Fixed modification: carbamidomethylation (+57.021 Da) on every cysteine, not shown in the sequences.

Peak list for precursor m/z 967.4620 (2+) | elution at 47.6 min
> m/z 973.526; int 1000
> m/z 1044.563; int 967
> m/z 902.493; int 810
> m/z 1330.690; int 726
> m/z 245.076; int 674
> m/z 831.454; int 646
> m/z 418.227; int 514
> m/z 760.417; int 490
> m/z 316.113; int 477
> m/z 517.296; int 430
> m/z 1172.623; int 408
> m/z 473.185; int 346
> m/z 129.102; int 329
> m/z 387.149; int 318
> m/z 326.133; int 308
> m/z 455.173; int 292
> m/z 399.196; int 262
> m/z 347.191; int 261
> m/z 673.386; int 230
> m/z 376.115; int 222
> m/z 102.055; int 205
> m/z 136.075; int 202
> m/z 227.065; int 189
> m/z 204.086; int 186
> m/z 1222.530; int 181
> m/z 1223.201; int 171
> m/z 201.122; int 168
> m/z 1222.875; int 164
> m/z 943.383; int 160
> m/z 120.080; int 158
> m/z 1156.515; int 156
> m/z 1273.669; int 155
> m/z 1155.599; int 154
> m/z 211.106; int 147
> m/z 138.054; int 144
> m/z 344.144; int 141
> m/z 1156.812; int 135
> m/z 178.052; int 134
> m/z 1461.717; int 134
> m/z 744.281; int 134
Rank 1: EVDEMGTQAAAASGVVAAEK 0.98
Molecular formula: C79H132N22O32S | Theoretical neutral mass: 1932.9099 Da | Share of listed intensity explained: 78% | From protein: Serpin B12 (Serpinb12, Q9D7P9) | Measured neutral mass: 1932.909 Da | Order taken from the database: E1-D3, G14-V15, A18-K20
Fragment assignments:
102.06  a1+
129.10  y1-H2O+
201.12  a2+
211.11  b2-H2O+
227.07  int. DE-H2O
245.08  int. DE
326.13  b3-H2O+
344.14  b3+
347.19  y3+
376.12  int. DEM
418.23  y4+
455.17  b4-H2O+
473.19  b4+
517.30  y5+
673.39  y7+
744.28  b7-H2O+
760.42  y8+
831.45  y9+
902.49  y10+
943.38  b9-H2O+
973.53  y11+
1044.56  y12+
1155.60  y13-NH3+
1172.62  y13+
1273.67  y14+
1330.69  y15+

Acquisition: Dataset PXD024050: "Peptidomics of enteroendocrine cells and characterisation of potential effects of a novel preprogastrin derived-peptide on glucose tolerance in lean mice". The sample analysed here came from Mus musculus. Proteolytic digestion was not part of the sample preparation. What were the spectra measured on? Q Exactive.